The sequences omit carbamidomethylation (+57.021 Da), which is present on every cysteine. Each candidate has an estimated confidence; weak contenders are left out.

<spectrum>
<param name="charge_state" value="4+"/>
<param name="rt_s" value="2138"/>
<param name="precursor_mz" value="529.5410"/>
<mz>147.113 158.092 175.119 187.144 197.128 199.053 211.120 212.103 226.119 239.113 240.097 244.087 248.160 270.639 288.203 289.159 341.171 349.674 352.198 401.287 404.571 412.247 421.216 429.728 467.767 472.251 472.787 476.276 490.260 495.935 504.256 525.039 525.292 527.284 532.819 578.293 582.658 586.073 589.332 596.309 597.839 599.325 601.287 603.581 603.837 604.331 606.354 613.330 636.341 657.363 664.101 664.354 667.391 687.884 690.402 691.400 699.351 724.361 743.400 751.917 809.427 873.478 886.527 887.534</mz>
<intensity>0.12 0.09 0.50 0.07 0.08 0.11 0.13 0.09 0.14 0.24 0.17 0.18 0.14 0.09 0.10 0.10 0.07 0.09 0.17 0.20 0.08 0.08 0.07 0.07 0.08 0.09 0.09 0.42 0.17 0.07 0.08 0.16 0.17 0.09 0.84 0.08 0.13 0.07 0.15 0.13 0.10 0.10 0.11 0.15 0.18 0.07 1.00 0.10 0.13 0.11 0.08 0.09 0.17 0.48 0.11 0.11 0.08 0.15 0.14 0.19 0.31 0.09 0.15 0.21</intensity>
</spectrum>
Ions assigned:
y1-NH3	158.092
y1	175.119
b2-H2O	239.113
b2-NH3	240.097
y2	288.203
b3-H2O	352.198
y3	401.287
y9+++	404.571
y6++	412.247
y7-NH3++	467.767
y7++	476.276
precursor-H2O++++	525.039
precursor-H2O++++ isotope	525.292
y8++	532.819
y13+++	582.658
b5-NH3	596.309
y9-NH3++	597.839
y9++	606.354
b5	613.330
y5	667.391
y10++	687.884
b6-NH3	724.361
y11-NH3++	743.400
y11++	751.917
y12++	809.427
y13++	873.478
Sequence: QQLKDQYFLQRHELLR (99%)
Elemental formula: C95H151N29O26
Error: -1.7 ppm
Source protein: Serine/threonine-protein kinase 10 (STK10, O94804)
Position in protein: 760-775
Neutral mass: 2114.135 Da

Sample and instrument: Sample origin: Homo sapiens. Peptides were generated by digestion with trypsin. MS2 fragmentation method: HCD.